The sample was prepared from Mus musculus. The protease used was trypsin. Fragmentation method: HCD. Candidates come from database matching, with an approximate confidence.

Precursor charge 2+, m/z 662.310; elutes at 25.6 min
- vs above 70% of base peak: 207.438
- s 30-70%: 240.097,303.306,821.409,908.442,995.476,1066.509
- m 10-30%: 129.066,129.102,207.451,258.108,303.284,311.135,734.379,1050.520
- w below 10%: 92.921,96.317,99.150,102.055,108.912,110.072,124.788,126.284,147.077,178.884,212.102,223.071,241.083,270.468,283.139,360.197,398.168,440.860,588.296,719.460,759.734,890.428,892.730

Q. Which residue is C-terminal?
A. Arginine (R)

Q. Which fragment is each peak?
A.
- 102.06: a1
- 240.10: b2-H2O
- 241.08: b2-NH3
- 258.11: b2
- 311.14: b3-H2O
- 360.20: y3
- 398.17: b4-H2O
- 734.38: y7
- 821.41: y8
- 890.43: y9-H2O
- 908.44: y9
- 995.48: y10
- 1066.51: y11

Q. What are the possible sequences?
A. EQASSSSSSLGQR - 99%

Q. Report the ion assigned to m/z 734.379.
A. The signal at m/z 734.379 is annotated y7: the last 7 residues (SSSLGQR), charge 1+.

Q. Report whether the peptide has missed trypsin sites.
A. It has none.

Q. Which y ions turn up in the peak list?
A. y3, y7, y8, y9, y10 and y11.